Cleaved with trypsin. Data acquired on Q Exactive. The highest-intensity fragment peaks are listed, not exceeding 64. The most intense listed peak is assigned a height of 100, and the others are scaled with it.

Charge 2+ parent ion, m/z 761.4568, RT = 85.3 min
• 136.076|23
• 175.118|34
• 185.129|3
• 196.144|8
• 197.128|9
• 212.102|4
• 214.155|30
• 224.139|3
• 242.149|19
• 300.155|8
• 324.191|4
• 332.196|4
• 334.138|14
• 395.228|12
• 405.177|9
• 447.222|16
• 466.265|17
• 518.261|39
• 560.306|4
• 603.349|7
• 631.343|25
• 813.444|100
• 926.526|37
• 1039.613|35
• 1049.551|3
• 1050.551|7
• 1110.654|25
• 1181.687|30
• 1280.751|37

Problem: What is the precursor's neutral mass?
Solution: With 1.00728 as the proton mass, (m/z − 1.00728) × 2 = 1520.899 Da.

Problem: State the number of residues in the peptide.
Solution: Residue count: 14.

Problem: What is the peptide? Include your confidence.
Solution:
1) QIVAALLPEAELVR (confident, 99%)

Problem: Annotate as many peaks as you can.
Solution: 813.444 (y7); 1280.751 (y12); 926.526 (y8); 1039.613 (y9); 175.118 (y1); 1181.687 (y11); 214.155 (a2); 1110.654 (y10); 242.149 (b2); 466.265 (b5-NH3); 395.228 (b4-NH3); 324.191 (b3-NH3); 185.129 (internal AL); 224.139 (b2-H2O)

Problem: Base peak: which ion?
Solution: Identity of m/z 813.444: y7 - the last 7 residues (PEAELVR), charge 1+.